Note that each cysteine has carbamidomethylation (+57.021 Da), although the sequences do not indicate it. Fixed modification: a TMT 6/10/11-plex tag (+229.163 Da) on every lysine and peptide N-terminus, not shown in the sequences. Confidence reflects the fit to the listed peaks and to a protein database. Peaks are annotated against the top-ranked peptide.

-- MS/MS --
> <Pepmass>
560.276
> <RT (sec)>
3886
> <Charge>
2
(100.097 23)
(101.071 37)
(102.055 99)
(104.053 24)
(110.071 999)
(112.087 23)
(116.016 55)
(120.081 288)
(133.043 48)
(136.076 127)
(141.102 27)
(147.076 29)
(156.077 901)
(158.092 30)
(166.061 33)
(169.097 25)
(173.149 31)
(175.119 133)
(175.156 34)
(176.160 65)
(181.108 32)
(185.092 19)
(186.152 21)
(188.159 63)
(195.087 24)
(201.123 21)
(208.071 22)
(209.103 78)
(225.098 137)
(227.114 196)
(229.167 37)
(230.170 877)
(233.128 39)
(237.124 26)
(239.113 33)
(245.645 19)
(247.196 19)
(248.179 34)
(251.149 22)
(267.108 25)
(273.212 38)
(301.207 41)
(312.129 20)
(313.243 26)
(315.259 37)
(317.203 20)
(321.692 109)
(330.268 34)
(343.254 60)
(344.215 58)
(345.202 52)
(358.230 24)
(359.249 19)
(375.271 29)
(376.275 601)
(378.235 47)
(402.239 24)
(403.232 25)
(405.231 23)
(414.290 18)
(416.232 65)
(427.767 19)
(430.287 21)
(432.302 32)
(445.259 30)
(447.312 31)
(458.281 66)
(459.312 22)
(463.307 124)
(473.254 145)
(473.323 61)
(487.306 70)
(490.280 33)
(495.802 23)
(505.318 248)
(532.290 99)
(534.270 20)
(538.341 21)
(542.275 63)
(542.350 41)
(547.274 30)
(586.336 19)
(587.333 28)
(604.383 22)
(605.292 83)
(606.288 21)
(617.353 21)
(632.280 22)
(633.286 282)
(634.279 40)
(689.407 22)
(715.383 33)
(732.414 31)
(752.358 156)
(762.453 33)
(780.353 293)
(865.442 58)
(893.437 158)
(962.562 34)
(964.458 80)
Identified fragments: immonium E = 102.06, immonium H = 110.07, immonium F = 120.08, immonium C(cam) = 133.04, y1 = 156.08, y2-18 = 209.10, y2 = 227.11, intact tag = 230.17, b1 = 344.22, a2 = 445.26, b2 = 473.25, a3 = 605.29, b3 = 633.29, a4 = 752.36, b4 = 780.35, a5 = 865.44, b5 = 893.44
Putative peptide: NECFLAH (confidence 0.95)
Modified residues: only the fixed ones | Elemental formula: C46[13C]4H75N12[15N]O14S | Backbone bonds with an ion: 6 of 6 | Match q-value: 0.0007 | Protein: Albumin (ALB, P49822) | Residues: 123-129 | Organism: Canis lupus | Peptide ends: one end was not made by the enzyme | Residues whose order the peaks leave open: none

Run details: Source species: Canis lupus familiaris. The sample: material: cerebrospinal fluid. The proteins had been digested by trypsin. What were the spectra measured on? Q Exactive Plus.